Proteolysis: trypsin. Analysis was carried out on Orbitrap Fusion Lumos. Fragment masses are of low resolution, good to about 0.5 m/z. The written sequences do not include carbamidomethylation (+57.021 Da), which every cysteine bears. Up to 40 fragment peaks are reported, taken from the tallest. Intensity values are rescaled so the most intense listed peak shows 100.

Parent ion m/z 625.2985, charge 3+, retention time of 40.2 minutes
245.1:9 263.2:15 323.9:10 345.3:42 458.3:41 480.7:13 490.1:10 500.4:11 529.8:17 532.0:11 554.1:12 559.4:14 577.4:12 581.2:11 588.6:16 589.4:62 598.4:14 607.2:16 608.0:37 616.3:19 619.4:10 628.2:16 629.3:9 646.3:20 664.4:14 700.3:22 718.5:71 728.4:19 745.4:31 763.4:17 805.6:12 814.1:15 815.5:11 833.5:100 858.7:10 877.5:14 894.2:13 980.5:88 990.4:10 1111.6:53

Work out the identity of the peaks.
- 833.5: y7
- 980.5: y8
- 718.5: y6
- 589.4: y5
- 1111.6: y9
- 345.3: y3
- 458.3: y4
- 745.4: b7-H2O
- 646.3: b6-H2O
- 763.4: b7
- 664.4: b6
- 877.5: b8-NH3
- 577.4: b5
- 805.6: y14-H2O^2
- 815.5: y7-H2O
- 619.4: prec-H2O^3

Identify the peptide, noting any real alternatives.
  FVENSSVMFDEMIGLR (99%)

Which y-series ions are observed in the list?
y3, y4, y5, y6, y7, y8 and y9.

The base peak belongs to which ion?
The m/z 833.5 peak is y7, meaning the last 7 residues (DEMIGLR), charge 1+.

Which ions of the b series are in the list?
b5, b6 and b7.